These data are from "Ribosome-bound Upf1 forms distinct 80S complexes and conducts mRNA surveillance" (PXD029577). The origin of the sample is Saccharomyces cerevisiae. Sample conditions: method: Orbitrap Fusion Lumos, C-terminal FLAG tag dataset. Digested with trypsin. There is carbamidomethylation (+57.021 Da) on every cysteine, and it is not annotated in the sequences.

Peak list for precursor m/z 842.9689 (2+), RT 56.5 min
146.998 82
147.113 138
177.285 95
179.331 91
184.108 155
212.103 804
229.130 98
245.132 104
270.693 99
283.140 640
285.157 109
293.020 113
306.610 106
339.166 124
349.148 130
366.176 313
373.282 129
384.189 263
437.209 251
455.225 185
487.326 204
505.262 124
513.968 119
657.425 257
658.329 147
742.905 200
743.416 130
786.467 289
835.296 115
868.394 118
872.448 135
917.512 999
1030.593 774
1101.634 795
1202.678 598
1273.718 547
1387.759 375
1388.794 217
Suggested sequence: LSPNATAIMEGLNLLK (near certain)
Modifications: none | Chemical formula: C74H129N19O23S | Calculated mass: 1683.9229 Da | Precursor error: +0.2 ppm | Share of listed intensity explained: 74% | Cleavages seen: 12 of 15 | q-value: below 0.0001 | From protein: Midasin (MDN1, Q12019) | Measured neutral mass: 1683.923 Da | Residues whose order the peaks leave open: L1-S2, G11-L12
Fragment matches: 147.113 = y1 | 184.108 = internal PN-CO | 212.103 = internal PN | 245.132 = internal IM | 283.140 = internal PNA | 285.157 = internal GLN | 373.282 = y3 | 384.189 = internal PNAT | 455.225 = internal PNATA | 487.326 = y4 | 657.425 = y6 | 742.905 = y14²⁺ | 786.467 = y7 | 917.512 = y8 | 1030.593 = y9 | 1101.634 = y10 | 1202.678 = y11 | 1273.718 = y12 | 1387.759 = y13